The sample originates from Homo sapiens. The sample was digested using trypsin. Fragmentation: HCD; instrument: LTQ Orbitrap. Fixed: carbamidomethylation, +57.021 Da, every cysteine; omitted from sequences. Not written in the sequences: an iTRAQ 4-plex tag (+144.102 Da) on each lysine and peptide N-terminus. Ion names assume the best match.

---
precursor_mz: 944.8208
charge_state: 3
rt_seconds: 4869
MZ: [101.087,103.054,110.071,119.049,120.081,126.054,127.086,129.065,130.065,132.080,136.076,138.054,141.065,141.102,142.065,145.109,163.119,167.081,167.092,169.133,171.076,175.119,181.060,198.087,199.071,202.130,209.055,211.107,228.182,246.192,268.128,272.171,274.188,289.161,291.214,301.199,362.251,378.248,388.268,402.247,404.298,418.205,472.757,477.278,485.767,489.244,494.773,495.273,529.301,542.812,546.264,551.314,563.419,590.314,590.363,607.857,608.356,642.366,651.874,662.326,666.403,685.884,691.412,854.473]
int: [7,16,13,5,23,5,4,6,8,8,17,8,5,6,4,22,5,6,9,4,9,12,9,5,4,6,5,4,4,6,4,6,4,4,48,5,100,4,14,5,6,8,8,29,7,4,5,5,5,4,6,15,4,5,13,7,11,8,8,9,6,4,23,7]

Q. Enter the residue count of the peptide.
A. It has 23 residues.

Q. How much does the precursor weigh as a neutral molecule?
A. 2831.441 Da, the result of (m/z minus 1.00728) times 3.

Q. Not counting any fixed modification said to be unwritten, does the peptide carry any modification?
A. Modifications to report: none.

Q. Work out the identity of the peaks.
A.
imm Y: 136.076
cleaved tag: 145.109
b(1): 202.130
y(1)-NH3: 274.188
y(1): 291.214
y(2): 362.251
y(3): 477.278
b(8)-H2O++: 485.767
b(8)++: 494.773
b(8)++ iso1: 495.273
b(9)++: 551.314
b(4): 590.314
y(4): 590.363
b(10)++: 607.857
b(11)-H2O++: 642.366
b(12)-H2O++: 685.884
y(5): 691.412
y(6): 854.473

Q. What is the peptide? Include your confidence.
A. GMTRPLSTLISSSQSCQYTLDAK (prob. 99%)

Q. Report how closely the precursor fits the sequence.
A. That is an error of +0.2 ppm, since the calculated m/z is 944.8206.